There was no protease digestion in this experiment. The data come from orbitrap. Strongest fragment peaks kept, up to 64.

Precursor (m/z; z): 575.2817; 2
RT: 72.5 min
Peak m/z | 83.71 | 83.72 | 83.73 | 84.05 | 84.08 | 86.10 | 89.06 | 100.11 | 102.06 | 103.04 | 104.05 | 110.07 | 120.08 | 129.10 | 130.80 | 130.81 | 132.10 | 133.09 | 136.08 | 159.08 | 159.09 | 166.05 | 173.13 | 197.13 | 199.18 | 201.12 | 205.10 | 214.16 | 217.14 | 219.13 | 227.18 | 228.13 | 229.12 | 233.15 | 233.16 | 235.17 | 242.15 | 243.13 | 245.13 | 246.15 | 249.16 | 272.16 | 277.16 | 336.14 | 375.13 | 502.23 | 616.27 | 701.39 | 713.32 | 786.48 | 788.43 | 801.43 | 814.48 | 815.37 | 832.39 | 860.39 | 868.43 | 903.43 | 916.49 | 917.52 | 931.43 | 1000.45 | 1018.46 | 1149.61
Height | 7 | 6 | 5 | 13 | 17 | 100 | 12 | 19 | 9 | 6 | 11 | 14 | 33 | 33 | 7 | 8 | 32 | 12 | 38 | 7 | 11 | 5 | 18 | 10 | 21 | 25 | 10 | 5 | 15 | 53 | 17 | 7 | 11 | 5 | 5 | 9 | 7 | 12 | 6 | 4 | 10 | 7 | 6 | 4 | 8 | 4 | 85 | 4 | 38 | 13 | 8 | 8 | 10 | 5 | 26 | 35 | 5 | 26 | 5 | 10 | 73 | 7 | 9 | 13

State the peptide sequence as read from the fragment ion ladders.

Precursor: m/z 575.2817; charge: 2+; neutral mass: 1148.549 Da.

b ladder, starting at 1.007 for a proton, read from the N-terminus:
b? 502.23: +501.22 = a stretch that the mass alone does not identify
b? 616.27: +114.04 = N
b? 713.32: +97.05 = P
b? 860.39: +147.07 = F
b? 931.43: +71.04 = A
b? 1018.46: +87.03 = S
MH+ - H2O - last b ion: 113.09 = L/I

Result: {501.22}NPFASL, incomplete where a mass is shown. L stands for leucine or isoleucine, which have the same mass.

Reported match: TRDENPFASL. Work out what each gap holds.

TRDE weighs 501.218, for the gap of 501.22.
Whole peptide: calculated 1148.546 Da, measured 1148.549.

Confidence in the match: 99%
Identified fragments: y(1) = 132.10; y(2) = 219.13; b(4) = 502.23; b(5) = 616.27; b(6) = 713.32; b(7) = 860.39; b(8) = 931.43; b(9) = 1018.46; y(2)-H2O = 201.12; y(3)-H2O = 272.16; b(9)-H2O = 1000.45; a(7) = 832.39; a(8) = 903.43; int AS = 159.08; int PF-CO = 217.14; int PF = 245.13; E-H2O immonium = 84.05; L/I immonium = 86.10; E immonium = 102.06; F immonium = 120.08